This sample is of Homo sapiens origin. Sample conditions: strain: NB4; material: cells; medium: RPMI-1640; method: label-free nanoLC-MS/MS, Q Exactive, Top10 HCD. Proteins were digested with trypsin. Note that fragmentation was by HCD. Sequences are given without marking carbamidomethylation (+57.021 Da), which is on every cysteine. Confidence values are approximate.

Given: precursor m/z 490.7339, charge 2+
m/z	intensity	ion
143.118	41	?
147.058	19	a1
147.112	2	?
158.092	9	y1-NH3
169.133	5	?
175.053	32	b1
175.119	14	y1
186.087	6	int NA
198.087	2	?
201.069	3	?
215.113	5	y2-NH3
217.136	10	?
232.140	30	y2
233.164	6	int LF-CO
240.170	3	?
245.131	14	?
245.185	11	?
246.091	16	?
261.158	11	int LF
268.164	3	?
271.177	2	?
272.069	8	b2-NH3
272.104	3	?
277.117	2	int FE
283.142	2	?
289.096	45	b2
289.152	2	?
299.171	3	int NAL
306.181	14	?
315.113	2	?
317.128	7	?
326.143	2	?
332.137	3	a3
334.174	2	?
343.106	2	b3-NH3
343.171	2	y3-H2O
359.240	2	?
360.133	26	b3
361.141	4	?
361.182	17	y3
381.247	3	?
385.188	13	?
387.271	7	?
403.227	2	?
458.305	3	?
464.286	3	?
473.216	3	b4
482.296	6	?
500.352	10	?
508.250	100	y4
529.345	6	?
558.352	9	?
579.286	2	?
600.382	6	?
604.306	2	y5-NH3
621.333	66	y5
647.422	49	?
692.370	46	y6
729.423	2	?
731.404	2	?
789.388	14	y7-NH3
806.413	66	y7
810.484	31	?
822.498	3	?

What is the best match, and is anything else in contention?
[Carbamyl]-MNALFEGR
Reliability: confident